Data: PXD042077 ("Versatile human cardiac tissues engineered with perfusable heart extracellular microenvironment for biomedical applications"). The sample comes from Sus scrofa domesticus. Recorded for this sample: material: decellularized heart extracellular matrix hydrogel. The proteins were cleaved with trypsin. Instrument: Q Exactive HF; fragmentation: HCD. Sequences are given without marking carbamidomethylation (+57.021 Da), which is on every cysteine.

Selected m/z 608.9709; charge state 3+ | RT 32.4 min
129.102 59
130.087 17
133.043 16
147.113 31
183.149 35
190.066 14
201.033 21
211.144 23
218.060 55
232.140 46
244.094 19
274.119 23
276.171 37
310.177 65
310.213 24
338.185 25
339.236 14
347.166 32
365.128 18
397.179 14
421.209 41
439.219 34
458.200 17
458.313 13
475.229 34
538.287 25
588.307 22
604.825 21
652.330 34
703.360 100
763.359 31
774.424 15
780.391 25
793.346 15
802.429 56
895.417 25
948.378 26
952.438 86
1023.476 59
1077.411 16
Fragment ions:
  147.113 y1+ +K
  310.177 y2+ +Y
  439.219 y3+ +E
  538.287 y4+ +V
  652.330 y5+ +N
  780.391 y6+ +Q
  895.417 y7+ +D
  952.438 y8+ +G
  1023.476 y9+ +A
  218.060 b2+ +GC
  365.128 b3+ +F
  703.360 b6+ +KPI
  802.429 b7+ +V
  129.102 y1-H2O+
  130.087 y1-NH3+
  421.209 y3-H2O+
  763.359 y6-NH3+
  190.066 a2+
  183.149 PI-CO internal
  211.144 PI internal
  244.094 DQ internal
  276.171 FK internal
  310.213 PIV internal
  133.043 imm C(cam)
Candidate: GCFKPIVAGDQNVEYK 0.99
Elemental formula: C81H125N21O25S | Precursor error: +1.8 ppm | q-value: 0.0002 | Order not fixed by the main ion series: G1-C2, K4-I6